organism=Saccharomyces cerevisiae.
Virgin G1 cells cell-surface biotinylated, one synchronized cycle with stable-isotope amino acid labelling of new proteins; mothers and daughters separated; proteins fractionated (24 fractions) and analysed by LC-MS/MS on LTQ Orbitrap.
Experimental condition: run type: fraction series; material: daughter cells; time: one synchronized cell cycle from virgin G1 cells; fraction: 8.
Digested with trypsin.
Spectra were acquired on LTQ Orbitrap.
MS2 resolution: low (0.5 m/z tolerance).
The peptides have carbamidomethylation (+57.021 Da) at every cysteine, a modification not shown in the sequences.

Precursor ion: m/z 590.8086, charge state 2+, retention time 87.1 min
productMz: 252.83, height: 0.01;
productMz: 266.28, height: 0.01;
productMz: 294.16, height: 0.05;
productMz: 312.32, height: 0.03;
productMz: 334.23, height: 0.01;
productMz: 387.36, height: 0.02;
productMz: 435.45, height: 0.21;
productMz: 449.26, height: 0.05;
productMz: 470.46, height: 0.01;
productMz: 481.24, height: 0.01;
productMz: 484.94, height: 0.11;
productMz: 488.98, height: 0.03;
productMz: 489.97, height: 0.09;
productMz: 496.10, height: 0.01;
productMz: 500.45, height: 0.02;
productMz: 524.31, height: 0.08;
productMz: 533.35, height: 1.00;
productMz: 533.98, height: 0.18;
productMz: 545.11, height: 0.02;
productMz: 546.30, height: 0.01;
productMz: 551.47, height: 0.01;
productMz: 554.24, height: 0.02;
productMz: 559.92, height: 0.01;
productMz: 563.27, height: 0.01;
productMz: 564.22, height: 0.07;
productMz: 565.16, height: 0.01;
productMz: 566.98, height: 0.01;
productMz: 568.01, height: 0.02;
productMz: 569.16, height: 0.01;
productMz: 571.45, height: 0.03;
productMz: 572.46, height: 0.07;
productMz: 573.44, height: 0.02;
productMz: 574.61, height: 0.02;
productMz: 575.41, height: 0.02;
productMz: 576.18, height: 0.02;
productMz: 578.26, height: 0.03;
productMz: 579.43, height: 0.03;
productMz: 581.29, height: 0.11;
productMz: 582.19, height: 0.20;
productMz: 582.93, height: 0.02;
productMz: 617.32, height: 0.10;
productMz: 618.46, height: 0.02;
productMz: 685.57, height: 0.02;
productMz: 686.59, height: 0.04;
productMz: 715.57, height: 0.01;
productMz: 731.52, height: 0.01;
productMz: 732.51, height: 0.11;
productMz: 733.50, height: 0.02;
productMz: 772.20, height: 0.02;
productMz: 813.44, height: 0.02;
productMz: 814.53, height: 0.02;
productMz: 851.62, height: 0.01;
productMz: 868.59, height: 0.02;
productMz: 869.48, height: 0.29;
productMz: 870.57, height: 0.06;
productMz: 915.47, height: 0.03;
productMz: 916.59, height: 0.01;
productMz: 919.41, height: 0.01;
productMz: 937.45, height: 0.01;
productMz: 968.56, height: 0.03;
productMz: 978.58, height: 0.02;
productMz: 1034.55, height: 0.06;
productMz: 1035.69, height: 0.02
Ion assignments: 617.32 y5; 732.51 y6; 869.48 y7; 435.45 y7²⁺; 968.56 y8; 484.94 y8²⁺; 533.35 y9²⁺; 312.32 b3; 449.26 b4; 564.22 b5; 915.47 b8; 524.31 y9-H2O²⁺; 294.16 b3-H2O; 565.16 b5 13C; 618.46 y5 13C; 733.50 y6 13C; 870.57 y7 13C; 916.59 b8 13C
Call: DPVHDFGFLK[Label:13C(6)] [firm, 99%]
Formula: C50[13C]6H79N13O15; Error: +0.6 ppm; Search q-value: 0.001; Organism: Saccharomyces cerevisiae; Stretches of unproven order: F6-F8, L9-K10